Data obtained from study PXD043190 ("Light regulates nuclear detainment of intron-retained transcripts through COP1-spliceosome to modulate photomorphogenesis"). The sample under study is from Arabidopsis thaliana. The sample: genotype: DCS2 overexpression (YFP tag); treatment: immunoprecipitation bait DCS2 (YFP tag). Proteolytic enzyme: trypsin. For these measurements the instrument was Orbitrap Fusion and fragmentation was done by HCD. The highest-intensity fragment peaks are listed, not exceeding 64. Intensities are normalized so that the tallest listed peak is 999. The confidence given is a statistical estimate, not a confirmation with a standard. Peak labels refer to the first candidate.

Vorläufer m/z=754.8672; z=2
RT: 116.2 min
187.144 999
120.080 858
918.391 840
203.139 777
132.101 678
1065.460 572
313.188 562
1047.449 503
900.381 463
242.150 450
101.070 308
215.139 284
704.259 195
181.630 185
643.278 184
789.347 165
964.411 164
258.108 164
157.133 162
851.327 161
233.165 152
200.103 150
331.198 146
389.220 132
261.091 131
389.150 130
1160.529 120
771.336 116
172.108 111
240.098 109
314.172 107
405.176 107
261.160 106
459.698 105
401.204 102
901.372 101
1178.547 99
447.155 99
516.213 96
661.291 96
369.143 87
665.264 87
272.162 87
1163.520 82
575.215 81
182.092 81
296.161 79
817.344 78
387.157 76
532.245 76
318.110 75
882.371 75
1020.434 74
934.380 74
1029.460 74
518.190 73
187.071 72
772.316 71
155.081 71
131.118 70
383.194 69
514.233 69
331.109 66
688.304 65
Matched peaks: {"132.101": "y1", "203.139": "y2", "331.198": "y3", "215.139": "b2", "272.162": "b3", "401.204": "b4", "532.245": "b5", "661.291": "b6", "789.347": "b7", "918.391": "b8", "1065.460": "b9", "1178.547": "b10", "313.188": "y3-H2O", "314.172": "y3-NH3", "383.194": "b4-H2O", "514.233": "b5-H2O", "643.278": "b6-H2O", "771.336": "b7-H2O", "772.316": "b7-NH3", "900.381": "b8-H2O", "901.372": "b8-NH3", "1047.449": "b9-H2O", "1160.529": "b10-H2O", "187.144": "a2", "172.108": "QA-CO internal", "187.071": "GE internal", "200.103": "QA internal", "233.165": "FL-CO internal", "240.098": "EQ-H2O internal", "242.150": "LQ internal", "258.108": "EQ internal", "261.091": "EM internal", "261.160": "FL internal", "318.110": "GEM internal", "389.150": "MEQ internal", "389.220": "FLQ internal", "405.176": "QEF internal", "447.155": "GEME internal", "518.190": "EMEQ internal", "101.070": "Imm-Q", "120.080": "Imm-F"}
Interpretation: TIGEMEQEFLQAL (99%)
Calculated monoisotopic mass: 1507.7228 Da
Precursor mass error: -2.0 ppm
Backbone bonds with an ion: 11 of 12
Cleavage: one end was not made by the enzyme
Residues whose order the peaks leave open: T1-I2